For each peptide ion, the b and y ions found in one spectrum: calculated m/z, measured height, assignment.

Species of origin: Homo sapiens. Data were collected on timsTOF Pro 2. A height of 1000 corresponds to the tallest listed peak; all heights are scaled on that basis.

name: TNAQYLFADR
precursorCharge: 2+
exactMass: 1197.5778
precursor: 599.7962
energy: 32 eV
x: [508.251, 621.336, 784.399, 909.446, 912.457, 983.495, 1024.473]
i: [1000, 385, 837, 419, 846, 667, 376]
label: ["y4", "y5", "y6", "b8", "y7", "y8", "b9"]

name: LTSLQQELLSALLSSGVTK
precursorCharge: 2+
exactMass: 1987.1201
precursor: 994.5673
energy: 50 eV
x: [491.282, 543.314, 578.314, 671.372, 691.398, 800.415, 804.483, 875.520, 913.499, 962.552, 1026.583, 1075.636, 1113.615, 1188.720, 1317.762, 1445.821, 1573.880]
i: [920, 952, 460, 817, 722, 190, 198, 571, 428, 865, 1000, 643, 421, 484, 913, 659, 556]
label: ["y5", "b5", "y6", "b6", "y7", "b7", "y8", "y9", "b8", "y10", "b9", "y11", "b10", "y12", "y13", "y14", "y15"]

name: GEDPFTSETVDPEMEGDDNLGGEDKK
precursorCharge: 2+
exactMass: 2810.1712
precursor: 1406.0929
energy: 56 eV
x: [390.235, 546.219, 576.299, 647.267, 734.299, 860.447, 863.342, 975.474, 1178.485, 1407.606, 1633.701]
i: [536, 649, 608, 784, 1000, 258, 495, 546, 814, 897, 227]
label: ["y3", "b5", "y5", "b6", "b7", "y8", "b8", "y9", "b11", "y13", "y15"]

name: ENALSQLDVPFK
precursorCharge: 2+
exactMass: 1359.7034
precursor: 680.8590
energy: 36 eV
x: [294.181, 315.130, 391.234, 490.302, 605.329, 718.413, 846.472, 933.504, 1046.588, 1117.625]
i: [356, 221, 1000, 529, 461, 457, 784, 438, 610, 394]
label: ["y2", "b3", "y3", "y4", "y5", "y6", "y7", "y8", "y9", "y10"]

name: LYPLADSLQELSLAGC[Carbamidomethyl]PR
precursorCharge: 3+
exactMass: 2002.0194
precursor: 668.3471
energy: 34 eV
x: [432.202, 489.224, 558.329, 560.261, 673.345, 673.356, 760.377, 760.388, 873.461, 1001.530, 1002.504, 1130.573]
i: [515, 293, 1000, 626, 550, 364, 470, 338, 404, 146, 460, 409]
label: ["y3", "y4", "b5", "y5", "y6", "b6", "y7", "b7", "y8", "b9", "y9", "b10"]

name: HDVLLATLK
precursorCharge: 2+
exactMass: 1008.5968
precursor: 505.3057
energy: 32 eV
x: [253.093, 260.197, 352.162, 361.245, 432.282, 465.246, 545.366, 578.330, 649.367, 658.450, 750.414, 757.518, 872.545]
i: [526, 902, 613, 474, 423, 830, 103, 629, 1000, 376, 402, 928, 784]
label: ["b2", "y2", "b3", "y3", "y4", "b4", "y5", "b5", "b6", "y6", "b7", "y7", "y8"]

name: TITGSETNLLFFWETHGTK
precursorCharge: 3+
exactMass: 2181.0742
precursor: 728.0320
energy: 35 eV
x: [429.709, 442.241, 503.243, 543.289, 576.777, 633.319, 672.331, 804.373, 858.410, 905.444, 917.457, 933.955, 984.479, 1005.479, 1152.547, 1265.631, 1378.715]
i: [769, 405, 1000, 333, 564, 302, 405, 277, 918, 584, 364, 662, 559, 287, 554, 441, 338]
label: ["y7^2+", "y4", "y8^2+", "y5", "y9^2+", "y10^2+", "y6", "b8", "y7", "y15^2+", "b9", "y16^2+", "y17^2+", "y8", "y9", "y10", "y11"]

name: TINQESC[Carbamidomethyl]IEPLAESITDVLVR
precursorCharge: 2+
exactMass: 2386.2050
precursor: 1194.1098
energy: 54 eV
x: [329.182, 387.271, 457.241, 486.340, 586.283, 601.367, 673.315, 702.414, 815.499, 833.346, 902.531, 946.430, 1031.573, 1075.472, 1102.610, 1215.694, 1312.747, 1356.646, 1441.790]
i: [762, 552, 678, 573, 1000, 965, 874, 469, 336, 539, 545, 552, 741, 385, 273, 482, 665, 329, 406]
label: ["b3", "y3", "b4", "y4", "b5", "y5", "b6", "y6", "y7", "b7", "y8", "b8", "y9", "b9", "y10", "y11", "y12", "b12", "y13"]